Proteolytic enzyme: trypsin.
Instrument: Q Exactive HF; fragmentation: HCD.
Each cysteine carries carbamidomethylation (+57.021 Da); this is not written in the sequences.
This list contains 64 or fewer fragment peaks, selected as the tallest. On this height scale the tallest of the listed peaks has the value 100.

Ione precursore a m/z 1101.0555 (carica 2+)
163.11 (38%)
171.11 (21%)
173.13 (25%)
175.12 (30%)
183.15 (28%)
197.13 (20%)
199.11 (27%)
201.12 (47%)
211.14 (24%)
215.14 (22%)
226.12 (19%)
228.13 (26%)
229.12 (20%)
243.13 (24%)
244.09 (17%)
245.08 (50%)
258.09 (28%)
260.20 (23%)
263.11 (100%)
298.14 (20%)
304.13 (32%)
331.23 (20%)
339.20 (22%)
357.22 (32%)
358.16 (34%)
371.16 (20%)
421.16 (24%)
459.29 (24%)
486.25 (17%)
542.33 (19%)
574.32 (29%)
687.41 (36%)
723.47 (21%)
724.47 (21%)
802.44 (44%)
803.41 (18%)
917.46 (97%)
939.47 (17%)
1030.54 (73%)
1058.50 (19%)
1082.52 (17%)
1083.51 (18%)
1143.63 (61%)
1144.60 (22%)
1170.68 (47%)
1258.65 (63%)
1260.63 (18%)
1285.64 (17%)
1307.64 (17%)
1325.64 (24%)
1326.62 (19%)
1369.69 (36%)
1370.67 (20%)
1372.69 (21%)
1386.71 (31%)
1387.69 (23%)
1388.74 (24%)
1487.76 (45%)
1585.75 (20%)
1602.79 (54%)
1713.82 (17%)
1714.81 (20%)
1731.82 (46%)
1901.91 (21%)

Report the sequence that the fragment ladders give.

Precursor m/z 1101.0555 at 2+ works out to 2200.096 Da neutral mass.

The y ladder begins at 19.018 (water plus a proton) and is read from the C-terminus:
y2 260.20: +241.18 = a gap (could be K + L/I, in either order)
y3 331.23: +71.03 = A
y4 459.29: +128.06 = Q
y5 574.32: +115.03 = D
y6 687.41: +113.09 = L/I
y7 802.44: +115.03 = D
y8 917.46: +115.02 = D
y9 1030.54: +113.08 = L/I
y10 1143.63: +113.09 = L/I
y11 1258.65: +115.02 = D
y12 1386.71: +128.06 = Q
y13 1487.76: +101.05 = T
y14 1602.79: +115.03 = D
y15 1731.82: +129.03 = E
y17 1901.91: +170.09 = a gap (could be A + V, or G + L/I, in either order)
Gap from the last y ion to MH+: 299.19 = an unassigned stretch

Take a proton (1.007) as the start and read the b series from the N-terminus:
b2 201.12: +200.11 = a gap (could be L/I + S, or T + V, in either order)
b? 357.22: +156.10 = a gap (could be R, or G + V, in either order)
b? 1058.50: +701.28 = an unassigned stretch

The complement of y 1901.91 lies 99.08 from b 201.12: V
The complement of y 1901.91 lies 57.02 from b 357.22: G
The complement of y 1731.82 lies 113.07 from b 357.22: L/I

These singly charged ions give only part of the sequence: <gap 200.11>VGLEDTQDLLDDLDQA<gap 241.18>. Read L as L or I.

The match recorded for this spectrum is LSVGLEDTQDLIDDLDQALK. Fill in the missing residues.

LS accounts for the 200.11 gap (calc. 200.116).
LK accounts for the 241.18 gap (calc. 241.179).
Calculated mass 2200.111 Da; observed 2200.096 Da.

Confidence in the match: probable, 90%
Peak annotations:
917.46	y8
1030.54	y9
1258.65	y11
1143.63	y10
1602.79	y14
245.08	internal-ED
201.12	b2
1731.82	y15
1487.76	y13
802.44	y7
1369.69	y12-NH3
687.41	y6
358.16	internal-LED
357.22	b4
1386.71	y12
574.32	y5
173.13	a2
459.29	y4
243.13	internal-LE
260.20	y2
215.14	internal-LE-CO
339.20	b4-H2O
171.11	internal-GL
1901.91	y17
331.23	y3
1585.75	y14-NH3
1714.81	y15-NH3
229.12	internal-DL
1058.50	b10
1713.82	y15-H2O
244.09	internal-QD